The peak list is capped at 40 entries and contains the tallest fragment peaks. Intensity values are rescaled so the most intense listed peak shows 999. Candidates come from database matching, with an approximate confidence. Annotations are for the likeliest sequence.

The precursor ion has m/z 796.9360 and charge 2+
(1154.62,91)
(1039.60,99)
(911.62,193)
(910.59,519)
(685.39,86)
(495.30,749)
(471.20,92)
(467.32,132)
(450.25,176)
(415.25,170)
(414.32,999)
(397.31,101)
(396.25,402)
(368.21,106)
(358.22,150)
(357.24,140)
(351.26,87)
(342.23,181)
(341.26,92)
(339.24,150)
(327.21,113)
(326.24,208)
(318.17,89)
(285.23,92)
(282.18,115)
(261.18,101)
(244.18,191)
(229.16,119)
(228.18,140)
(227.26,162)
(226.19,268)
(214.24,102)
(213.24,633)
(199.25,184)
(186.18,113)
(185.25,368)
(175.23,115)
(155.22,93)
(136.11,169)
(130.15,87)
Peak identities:
175.23: y1 +R
414.32: y4 +PAA
685.39: y7 +GVD
910.59: y10 +PGA
1039.60: y11 +E
1154.62: y12 +D
213.24: b2 +LV
326.24: b3 +I
396.25: y4-H2O
185.25: a2
415.25: y4 13C
911.62: y10 13C
Best match: LVILDEPGAGVDPAAR, 0.99
Precursor mass error: +0.3 ppm
Cleavages seen: 8 of 15
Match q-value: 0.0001
Source protein: Uncharacterized protein LOC410829 isoform X1 (LOC410829, A0A7M7MWZ2)
Location: 3028-3043
Protein's organism: Apis mellifera
Order not fixed by the main ion series: L1-V2, P7-A9, G10-D12, P13-A15

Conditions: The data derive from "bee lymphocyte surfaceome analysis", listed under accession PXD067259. The sample derives from Apis mellifera. Sample details: material: hemocytes; extract: cell-surface tryptic shaving peptides. The protein sample was treated with trypsin for digestion. Which instrument and fragmentation? Orbitrap Exploris 240 and HCD. Fragment masses are of low resolution, good to about 0.5 m/z.